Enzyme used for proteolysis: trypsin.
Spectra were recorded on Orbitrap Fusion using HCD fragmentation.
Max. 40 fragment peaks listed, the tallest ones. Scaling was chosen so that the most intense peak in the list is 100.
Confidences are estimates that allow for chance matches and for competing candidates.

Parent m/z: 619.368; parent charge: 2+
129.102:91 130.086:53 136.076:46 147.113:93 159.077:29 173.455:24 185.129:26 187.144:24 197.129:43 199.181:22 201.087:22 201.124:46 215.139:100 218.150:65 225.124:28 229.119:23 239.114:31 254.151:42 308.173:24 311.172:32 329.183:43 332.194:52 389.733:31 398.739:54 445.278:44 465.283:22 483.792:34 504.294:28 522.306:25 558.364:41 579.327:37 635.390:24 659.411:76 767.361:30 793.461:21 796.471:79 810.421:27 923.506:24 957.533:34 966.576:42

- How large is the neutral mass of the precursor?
  1236.721 Da, which is the difference m/z − 1.00728 multiplied by 2.

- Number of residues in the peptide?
  The peptide is 12 residues long.

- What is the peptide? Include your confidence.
  GTIGLHTLLNAK
Assignment confidence: 99%

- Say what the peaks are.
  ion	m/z
y1-H2O	129.102
y1-NH3	130.086
y1	147.113
b2	159.077
int. TI-CO	187.144
int. TI-H2O	197.129
y2-NH3	201.124
int. TI	215.139
y2	218.150
int. HT	239.114
b3-H2O	254.151
int. GLH	308.173
b4-H2O	311.172
b4	329.183
y3	332.194
y7-H2O^2	389.733
y7^2	398.739
y4	445.278
int. LHTL	465.283
y9^2	483.792
y5	558.364
b6	579.327
y6	659.411
b8	793.461
y7	796.471
y9	966.576

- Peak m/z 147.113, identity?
  The ion y1 gives the peak at m/z 147.113; it corresponds to the last residue (K), charge 1+.

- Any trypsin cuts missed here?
  None present.